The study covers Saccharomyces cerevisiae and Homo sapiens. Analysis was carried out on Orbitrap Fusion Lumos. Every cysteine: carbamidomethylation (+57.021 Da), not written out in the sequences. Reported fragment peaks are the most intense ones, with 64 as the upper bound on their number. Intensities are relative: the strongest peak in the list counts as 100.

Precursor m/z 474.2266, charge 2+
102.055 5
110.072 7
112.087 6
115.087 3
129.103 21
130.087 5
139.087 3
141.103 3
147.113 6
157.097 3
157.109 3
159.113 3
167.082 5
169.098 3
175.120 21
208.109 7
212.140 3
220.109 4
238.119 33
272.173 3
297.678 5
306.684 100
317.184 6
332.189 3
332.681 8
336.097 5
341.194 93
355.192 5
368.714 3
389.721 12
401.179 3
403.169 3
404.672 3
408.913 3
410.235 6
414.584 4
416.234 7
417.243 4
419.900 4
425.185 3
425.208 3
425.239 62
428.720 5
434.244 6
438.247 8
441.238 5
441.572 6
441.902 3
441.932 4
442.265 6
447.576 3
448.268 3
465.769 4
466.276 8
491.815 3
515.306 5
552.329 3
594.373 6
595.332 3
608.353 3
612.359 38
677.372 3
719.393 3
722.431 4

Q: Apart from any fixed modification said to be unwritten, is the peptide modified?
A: Yes, report phosphorylation on S3.

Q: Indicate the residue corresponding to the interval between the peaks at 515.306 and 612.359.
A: Observed difference: 97.053. Matching residue: proline (P). Residue mass: 97.053.

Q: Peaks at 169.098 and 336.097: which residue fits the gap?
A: gap=166.999; residue=serine (S) with phosphorylation; residue mass=166.998

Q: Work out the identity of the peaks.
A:
- 112.087: Imm-R-NH3
- 141.103: a2+
- 157.109: y1-H2O+
- 169.098: b2+
- 175.120: y1+
- 238.119: b3-H3PO4+
- 297.678: y5-H2O++
- 306.684: y5++
- 336.097: b3+
- 341.194: y6-H3PO4++
- 389.721: y7-H3PO4++
- 425.239: prec-H3PO4++
- 438.247: int. PPSR
- 515.306: y4+
- 595.332: y5-NH3+
- 612.359: y5+

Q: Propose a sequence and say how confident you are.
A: APS(ph)PPSRR
Confidence in the match: very high, 99%
Could also be: nothing close